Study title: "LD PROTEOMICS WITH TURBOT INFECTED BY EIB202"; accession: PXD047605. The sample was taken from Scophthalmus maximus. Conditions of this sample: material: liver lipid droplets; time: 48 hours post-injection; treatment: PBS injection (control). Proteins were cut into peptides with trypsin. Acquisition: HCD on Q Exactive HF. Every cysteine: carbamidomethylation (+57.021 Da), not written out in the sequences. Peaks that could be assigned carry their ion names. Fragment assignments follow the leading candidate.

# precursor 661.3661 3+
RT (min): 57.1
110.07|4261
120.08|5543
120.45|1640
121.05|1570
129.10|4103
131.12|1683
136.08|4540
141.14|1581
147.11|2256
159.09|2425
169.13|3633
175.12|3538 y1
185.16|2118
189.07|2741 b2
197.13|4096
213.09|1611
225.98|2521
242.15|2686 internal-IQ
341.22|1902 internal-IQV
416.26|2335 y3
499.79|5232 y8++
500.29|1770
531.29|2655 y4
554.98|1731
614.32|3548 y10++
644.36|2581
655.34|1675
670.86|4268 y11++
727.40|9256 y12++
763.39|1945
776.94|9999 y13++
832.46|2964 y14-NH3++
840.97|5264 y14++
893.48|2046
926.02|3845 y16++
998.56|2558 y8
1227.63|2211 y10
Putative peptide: MGIQVLINDPEKLDQIR
How sure: 99%
Other contenders: none in contention
Precursor mass error: +5.0 ppm | Intensity explained: 54% | Bonds covered: 11 of 16 | Residues the ladder does not order: N8-D9, P10-L13, Q15-I16